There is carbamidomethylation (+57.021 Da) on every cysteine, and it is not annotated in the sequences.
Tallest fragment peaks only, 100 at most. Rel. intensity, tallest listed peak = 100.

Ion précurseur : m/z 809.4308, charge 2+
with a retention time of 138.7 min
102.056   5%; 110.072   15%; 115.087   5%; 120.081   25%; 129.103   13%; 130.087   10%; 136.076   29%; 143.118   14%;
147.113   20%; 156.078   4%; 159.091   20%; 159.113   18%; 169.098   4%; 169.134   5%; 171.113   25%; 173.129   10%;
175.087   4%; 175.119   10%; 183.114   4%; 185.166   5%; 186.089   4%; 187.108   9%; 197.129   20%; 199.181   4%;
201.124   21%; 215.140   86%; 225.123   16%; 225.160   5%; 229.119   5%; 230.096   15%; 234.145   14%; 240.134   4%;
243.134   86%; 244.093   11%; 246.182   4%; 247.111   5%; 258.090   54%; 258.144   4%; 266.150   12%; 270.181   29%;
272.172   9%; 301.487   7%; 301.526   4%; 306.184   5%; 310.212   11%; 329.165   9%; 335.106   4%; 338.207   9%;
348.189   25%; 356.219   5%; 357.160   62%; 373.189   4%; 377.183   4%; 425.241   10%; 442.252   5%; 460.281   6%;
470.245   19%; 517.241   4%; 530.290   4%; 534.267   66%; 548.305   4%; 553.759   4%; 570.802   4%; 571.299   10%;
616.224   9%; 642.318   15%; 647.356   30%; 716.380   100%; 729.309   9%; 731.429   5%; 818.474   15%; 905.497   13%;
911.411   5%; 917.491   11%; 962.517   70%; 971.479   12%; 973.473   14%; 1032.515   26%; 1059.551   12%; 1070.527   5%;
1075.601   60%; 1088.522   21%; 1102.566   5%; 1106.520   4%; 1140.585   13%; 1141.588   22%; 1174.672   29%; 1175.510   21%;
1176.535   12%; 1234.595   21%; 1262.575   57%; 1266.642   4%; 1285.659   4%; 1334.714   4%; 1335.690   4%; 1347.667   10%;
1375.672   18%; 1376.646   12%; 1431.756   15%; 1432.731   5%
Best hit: SVPCVLGSSGITDVVK
Estimated confidence: confident, 99%
Modifications: only the fixed ones; Calculated mass: 1616.8444 Da; Mass error: +1.7 ppm; Bonds covered: 10 of 15; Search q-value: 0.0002; From protein: L-lactate dehydrogenase A chain (LDHA, P00340); Position in protein: 290-305; Termini: one end was not made by the enzyme
Peak identities: 129.10 is y1-18; 130.09 is y1-17; 147.11 is y1; 159.11 is a2; 169.10 is b2-18; 187.11 is b2; 240.13 is LGS-18 internal; 246.18 is y2; 258.14 is LGS internal; 266.15 is b3-18; 270.18 is VLG internal; 357.16 is VPC internal; 373.19 is CVL internal; 460.28 is y4; 470.25 is PCVL internal; 716.38 is y14^2; 731.43 is y7; 905.50 is y9; 962.52 is y10; 1075.60 is y11; 1140.59 is b12-18; 1174.67 is y12; 1334.71 is y13; 1431.76 is y14

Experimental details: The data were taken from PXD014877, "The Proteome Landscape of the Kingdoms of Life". Sample details: organism: Gallus gallus; fraction: high-pH fraction 7. Proteins were digested with trypsin. Fragmentation: HCD; instrument: Q Exactive.